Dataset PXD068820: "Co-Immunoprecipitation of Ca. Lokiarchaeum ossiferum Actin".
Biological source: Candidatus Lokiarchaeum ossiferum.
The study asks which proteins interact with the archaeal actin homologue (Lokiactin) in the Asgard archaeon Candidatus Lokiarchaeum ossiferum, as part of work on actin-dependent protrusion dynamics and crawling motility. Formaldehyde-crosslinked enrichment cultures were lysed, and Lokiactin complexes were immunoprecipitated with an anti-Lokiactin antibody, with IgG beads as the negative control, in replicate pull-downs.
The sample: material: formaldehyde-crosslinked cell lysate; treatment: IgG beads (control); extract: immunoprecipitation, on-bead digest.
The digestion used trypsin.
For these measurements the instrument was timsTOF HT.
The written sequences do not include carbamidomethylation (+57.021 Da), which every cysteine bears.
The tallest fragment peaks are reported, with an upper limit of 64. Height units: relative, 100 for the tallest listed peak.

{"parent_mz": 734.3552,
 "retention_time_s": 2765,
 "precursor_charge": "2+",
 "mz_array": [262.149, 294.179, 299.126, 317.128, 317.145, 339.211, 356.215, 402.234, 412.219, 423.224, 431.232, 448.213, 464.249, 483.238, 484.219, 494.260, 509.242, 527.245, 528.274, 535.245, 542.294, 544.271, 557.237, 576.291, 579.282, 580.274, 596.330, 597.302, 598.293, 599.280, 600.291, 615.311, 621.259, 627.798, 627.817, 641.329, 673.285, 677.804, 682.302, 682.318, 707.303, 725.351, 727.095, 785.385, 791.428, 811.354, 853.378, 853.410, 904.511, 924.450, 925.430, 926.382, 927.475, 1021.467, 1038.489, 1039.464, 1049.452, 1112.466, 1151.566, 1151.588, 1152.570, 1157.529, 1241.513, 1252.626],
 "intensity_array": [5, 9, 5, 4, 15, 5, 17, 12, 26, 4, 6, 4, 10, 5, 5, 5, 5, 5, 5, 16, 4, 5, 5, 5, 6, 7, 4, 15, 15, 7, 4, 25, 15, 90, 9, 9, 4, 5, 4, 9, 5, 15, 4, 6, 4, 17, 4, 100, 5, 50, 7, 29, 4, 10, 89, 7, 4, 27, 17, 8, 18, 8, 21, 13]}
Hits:
* IIEWDEFSGESR, very likely
Modified residues: none
Molecular formula: C65H94N16O23
Calculated mass: 1466.6678 Da
Error: +19.1 ppm
Share of listed intensity explained: 19%
Backbone bonds with an ion: 9 of 11
From protein: PA14 domain-containing protein (NEF87_001534, A0ABY6HP10)
Taxon: Candidatus Lokiarchaeum
Ion assignments: 262.149 y2, 356.215 b3, 448.213 y4, 535.245 y5, 542.294 b4, 621.259 y10 2+, 677.804 y11 2+, 682.318 y6, 811.354 y7, 926.382 y8, 1112.466 y9, 1241.513 y10